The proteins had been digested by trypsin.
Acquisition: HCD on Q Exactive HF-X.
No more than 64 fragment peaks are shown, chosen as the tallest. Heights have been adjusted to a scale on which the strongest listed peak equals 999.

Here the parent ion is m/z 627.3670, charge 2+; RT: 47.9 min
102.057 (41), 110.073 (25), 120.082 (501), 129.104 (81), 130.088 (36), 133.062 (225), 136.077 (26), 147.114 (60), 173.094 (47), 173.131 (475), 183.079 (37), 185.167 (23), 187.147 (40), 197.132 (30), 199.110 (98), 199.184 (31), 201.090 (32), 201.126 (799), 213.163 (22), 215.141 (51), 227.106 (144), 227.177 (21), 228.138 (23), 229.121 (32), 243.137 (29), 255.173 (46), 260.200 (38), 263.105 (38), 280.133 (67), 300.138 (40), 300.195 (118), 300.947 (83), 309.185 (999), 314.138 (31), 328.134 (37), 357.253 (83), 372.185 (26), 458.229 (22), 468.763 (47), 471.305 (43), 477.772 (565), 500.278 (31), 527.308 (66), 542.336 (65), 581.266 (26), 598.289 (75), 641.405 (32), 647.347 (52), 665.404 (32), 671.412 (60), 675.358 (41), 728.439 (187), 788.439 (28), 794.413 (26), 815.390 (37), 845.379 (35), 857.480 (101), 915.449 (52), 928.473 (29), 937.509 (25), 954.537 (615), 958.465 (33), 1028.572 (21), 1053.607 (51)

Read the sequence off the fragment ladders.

Given a precursor m/z of 627.3670 and a charge of 2+, the neutral mass equals 1252.719 Da.

From the C-terminus, the y series, with water plus one proton (19.018) as its origin:
y1 147.114: +128.096 = K
y2 260.200: +113.086 = L/I
y3 357.253: +97.053 = P
y5 542.336: +185.083 = tentatively A + N, or G + Q, order unknown
y6 641.405: +99.069 = V
y7 728.439: +87.034 = S
y8 857.480: +129.041 = E
y9 954.537: +97.057 = P
y10 1053.607: +99.070 = V
How far from the last y ion to MH+? 200.12 = tentatively L/I + S, or T + V, order unknown

b series, reading in from the N-terminus, initial value a proton (1.007):
b2 201.126: +200.119 = tentatively L/I + S, or T + V, order unknown
b3 300.195: +99.069 = V

From these steps alone: [200.119]VPESV[185.083]PLK. L is written for L/I.

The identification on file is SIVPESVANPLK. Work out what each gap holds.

SI weighs 200.116, for the gap of 200.119.
AN weighs 185.080, for the gap of 185.083.
Its calculated mass is 1252.703 Da, and the precursor gives 1252.719.

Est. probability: 99%
Identified fragments: [(102.057, "imm. E"), (129.104, "y1-H2O"), (130.088, "y1-NH3"), (147.114, "y1"), (173.131, "a2"), (185.167, "int. IV-CO"), (197.132, "int. VP"), (199.110, "int. PE-CO"), (201.126, "b2"), (213.163, "int. IV"), (227.106, "int. PE"), (260.200, "y2"), (300.195, "b3"), (314.138, "int. PES"), (357.253, "y3"), (468.763, "y9-H2O++"), (477.772, "y9++"), (527.308, "y10++"), (542.336, "y5"), (598.289, "int. PESVAN"), (641.405, "y6"), (728.439, "y7"), (857.480, "y8"), (937.509, "y9-NH3"), (954.537, "y9"), (1053.607, "y10")]